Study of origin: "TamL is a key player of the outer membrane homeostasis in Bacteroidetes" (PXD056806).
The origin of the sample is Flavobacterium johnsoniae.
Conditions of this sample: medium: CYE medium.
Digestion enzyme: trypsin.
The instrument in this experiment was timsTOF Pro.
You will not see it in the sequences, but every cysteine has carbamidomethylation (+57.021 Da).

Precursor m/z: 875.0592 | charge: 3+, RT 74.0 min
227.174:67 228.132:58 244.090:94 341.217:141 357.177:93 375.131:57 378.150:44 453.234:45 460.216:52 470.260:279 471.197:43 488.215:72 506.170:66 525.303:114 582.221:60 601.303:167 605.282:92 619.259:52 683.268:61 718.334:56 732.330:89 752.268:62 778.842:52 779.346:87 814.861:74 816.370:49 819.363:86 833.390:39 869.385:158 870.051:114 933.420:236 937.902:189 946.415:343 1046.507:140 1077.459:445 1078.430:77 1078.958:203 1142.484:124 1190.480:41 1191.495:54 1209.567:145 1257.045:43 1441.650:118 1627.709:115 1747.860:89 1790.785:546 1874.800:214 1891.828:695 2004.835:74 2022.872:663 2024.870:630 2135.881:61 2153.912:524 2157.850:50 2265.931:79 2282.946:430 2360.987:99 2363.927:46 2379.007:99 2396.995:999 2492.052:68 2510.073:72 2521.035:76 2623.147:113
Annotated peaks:
718.334,y5
819.363,y6 +T
933.420,y7 +N
1046.507,y8 +I
1209.567,y9 +Y
605.282,y9++
1441.650,y11 +TM
778.842,y12++ +D
1627.709,y13 +A
1790.785,y14 +Y
1891.828,y15 +T
946.415,y15++
2022.872,y16 +M
2153.912,y17 +M
1077.459,y17++
2282.946,y18 +E
2396.995,y19 +N
2510.073,y20 +L
227.174,b2 +IL
341.217,b3 +N
470.260,b4 +E
601.303,b5 +M
732.330,b6 +M
833.390,b7 +T
1874.800,y15-NH3
937.902,y15-NH3++
2004.835,y16-H2O
2135.881,y17-H2O
2265.931,y18-NH3
2379.007,y19-H2O
1190.480,y19-NH3++
2492.052,y20-H2O
453.234,b4-NH3
816.370,b7-NH3
869.385,precursor-NH3+++
2623.147,precursor
244.090,int. NE
357.177,int. LNE
375.131,int. NEM
488.215,int. LNEM
506.170,int. NEMM
779.346,y12++ isotope
Match: ILNEMMTYADTMYINTNEHYR
Estimated probability: 99%
Monoisotopic mass: 2622.1553 Da
Share of listed intensity explained: 79%
Bond coverage: 15 of 20
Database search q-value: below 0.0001
Measured neutral mass: 2622.156 Da